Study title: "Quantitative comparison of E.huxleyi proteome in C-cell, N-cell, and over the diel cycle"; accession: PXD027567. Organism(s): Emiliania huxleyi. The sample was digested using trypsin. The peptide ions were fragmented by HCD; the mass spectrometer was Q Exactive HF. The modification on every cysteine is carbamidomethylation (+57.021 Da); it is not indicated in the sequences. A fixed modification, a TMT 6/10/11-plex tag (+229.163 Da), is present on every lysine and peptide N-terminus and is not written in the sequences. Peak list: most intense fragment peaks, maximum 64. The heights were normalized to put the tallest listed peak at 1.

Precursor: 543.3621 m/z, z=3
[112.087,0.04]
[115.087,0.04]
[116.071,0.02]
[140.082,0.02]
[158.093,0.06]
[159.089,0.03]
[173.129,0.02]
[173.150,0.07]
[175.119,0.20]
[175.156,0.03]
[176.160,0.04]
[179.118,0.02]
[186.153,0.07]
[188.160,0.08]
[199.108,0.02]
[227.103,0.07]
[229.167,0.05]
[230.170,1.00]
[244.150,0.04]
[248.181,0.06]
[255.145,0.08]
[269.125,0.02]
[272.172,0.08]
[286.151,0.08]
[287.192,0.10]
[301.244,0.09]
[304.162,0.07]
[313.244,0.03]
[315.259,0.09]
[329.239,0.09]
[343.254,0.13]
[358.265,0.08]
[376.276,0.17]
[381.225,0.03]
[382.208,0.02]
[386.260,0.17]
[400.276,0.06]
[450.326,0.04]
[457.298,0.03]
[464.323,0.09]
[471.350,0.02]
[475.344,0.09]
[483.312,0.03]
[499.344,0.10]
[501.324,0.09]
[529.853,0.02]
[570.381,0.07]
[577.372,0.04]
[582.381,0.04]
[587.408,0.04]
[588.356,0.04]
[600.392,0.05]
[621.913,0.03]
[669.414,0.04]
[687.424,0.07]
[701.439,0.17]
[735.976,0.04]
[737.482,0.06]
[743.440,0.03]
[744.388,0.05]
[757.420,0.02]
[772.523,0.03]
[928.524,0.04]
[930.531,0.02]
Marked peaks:
- 376.276: y1
- 475.344: y2
- 701.439: y4
- 529.853: y5++
- 621.913: y7++
- 287.192: b1
- 386.260: b2
- 499.344: b3
- 570.381: b4
- 464.323: b5++
- 577.372: b7++
- 358.265: a2
- 471.350: a3
- 230.170: tag ion
Suggested sequence: GVIAKPEVK (secure)
PTMs: only the fixed ones
Chemical formula: C67[13C]12H137N14[15N]3O18
Error: +0.2 ppm
Share of listed intensity explained: 45%
Cleavages seen: 7 of 8
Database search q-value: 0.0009
Residues the ladder does not order: P6-E7